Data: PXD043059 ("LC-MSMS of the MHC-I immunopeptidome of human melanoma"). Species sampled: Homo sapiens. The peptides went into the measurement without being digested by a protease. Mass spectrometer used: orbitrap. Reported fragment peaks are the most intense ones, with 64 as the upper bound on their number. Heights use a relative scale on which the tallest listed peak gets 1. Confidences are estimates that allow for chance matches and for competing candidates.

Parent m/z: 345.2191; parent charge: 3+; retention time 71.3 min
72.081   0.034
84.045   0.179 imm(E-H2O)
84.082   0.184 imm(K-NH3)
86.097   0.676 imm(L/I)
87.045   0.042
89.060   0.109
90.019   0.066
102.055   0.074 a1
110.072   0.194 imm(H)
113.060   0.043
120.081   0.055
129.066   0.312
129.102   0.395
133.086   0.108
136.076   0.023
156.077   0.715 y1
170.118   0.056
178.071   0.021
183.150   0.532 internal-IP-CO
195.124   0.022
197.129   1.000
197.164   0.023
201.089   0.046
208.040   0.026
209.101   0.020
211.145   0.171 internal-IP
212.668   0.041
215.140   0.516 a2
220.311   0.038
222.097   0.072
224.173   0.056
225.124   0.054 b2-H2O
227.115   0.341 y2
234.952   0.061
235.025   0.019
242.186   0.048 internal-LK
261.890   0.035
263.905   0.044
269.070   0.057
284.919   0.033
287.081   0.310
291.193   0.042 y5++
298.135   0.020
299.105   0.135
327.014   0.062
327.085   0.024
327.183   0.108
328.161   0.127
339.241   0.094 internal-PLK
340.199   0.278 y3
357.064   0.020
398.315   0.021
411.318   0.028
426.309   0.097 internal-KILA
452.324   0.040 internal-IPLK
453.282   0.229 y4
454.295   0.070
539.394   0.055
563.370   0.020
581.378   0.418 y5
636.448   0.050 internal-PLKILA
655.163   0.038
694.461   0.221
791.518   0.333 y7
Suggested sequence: EIPLKILAH
Conf.: 0.99
Theoretical neutral mass: 1032.6332 Da
Precursor error: +2.2 ppm
Intensity explained: 56%
Cleavages seen: 6 of 8
Measured neutral mass: 1032.635 Da
Order not shown by the fragments: E1-I2, P3-L4